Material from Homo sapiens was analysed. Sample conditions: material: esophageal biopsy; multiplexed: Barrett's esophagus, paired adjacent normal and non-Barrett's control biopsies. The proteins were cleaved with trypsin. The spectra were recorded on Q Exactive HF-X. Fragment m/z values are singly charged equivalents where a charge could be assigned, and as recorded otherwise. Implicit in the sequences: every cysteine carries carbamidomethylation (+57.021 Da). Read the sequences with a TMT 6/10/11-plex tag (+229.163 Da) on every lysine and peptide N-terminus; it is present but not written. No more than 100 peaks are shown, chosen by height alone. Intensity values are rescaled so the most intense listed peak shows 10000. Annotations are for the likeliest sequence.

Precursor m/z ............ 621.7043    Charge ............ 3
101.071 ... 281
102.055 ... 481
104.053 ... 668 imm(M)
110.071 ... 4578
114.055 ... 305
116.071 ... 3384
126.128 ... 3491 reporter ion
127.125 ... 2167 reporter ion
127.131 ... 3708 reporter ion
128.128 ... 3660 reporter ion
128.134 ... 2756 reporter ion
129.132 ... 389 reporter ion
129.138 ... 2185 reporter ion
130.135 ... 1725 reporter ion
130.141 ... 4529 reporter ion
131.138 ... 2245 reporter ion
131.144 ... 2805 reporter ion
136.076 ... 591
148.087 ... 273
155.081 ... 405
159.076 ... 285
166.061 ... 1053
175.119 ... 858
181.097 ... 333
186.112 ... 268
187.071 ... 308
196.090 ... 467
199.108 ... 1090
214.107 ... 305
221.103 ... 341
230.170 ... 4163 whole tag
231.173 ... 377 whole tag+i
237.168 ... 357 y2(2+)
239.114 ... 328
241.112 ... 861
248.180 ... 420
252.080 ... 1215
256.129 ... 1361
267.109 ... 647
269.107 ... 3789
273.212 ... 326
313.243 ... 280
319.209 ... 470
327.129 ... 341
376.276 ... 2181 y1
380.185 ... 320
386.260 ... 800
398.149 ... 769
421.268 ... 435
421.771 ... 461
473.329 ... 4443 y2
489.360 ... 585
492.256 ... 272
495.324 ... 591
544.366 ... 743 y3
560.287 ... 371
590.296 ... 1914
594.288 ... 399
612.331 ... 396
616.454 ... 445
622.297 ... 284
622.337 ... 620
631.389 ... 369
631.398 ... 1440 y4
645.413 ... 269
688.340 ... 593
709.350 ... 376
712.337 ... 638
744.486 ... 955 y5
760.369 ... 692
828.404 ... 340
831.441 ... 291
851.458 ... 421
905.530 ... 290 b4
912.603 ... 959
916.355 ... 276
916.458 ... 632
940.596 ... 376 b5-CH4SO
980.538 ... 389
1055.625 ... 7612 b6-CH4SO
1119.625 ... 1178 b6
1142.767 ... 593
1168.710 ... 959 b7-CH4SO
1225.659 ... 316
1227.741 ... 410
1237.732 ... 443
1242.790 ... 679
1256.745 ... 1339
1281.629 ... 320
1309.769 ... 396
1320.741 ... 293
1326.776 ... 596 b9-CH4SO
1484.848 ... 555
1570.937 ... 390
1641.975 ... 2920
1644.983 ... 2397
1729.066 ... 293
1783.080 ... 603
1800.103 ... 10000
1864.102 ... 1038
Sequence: M[Oxidation]KGNVDISAPK (confidence 0.90)
Mods: oxidation on M1 | Intensity explained: 47% | Backbone bonds with an ion: 6 of 10 | Observed mass: 1862.091 Da | Stretches of unproven order: M1-N4, V5-D6